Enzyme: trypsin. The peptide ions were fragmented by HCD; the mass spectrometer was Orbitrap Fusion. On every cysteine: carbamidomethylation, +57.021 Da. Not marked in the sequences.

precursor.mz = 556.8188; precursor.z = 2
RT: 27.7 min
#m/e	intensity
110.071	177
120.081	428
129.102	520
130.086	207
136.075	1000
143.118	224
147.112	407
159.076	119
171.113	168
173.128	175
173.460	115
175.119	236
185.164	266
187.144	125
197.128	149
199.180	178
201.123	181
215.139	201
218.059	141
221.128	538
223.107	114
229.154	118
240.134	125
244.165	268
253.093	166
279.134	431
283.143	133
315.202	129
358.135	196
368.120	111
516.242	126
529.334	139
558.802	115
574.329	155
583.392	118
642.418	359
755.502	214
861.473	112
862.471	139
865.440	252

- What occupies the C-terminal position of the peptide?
  K = lysine.

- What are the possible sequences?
  NDQIIITAPK (confident)

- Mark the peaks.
  - 147.112: y1
- 244.165: y2
- 315.202: y3
- 529.334: y5
- 642.418: y6
- 755.502: y7
- 358.135: b3
- 129.102: y1-H2O
- 130.086: y1-NH3

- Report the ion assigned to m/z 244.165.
  Ion: y2. m/z: 244.165. Corresponds to the last 2 residues (PK), charge 1+.

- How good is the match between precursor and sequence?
  The theoretical m/z is 556.8191, which gives an error of -0.6 ppm.

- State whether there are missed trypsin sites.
  No site was missed.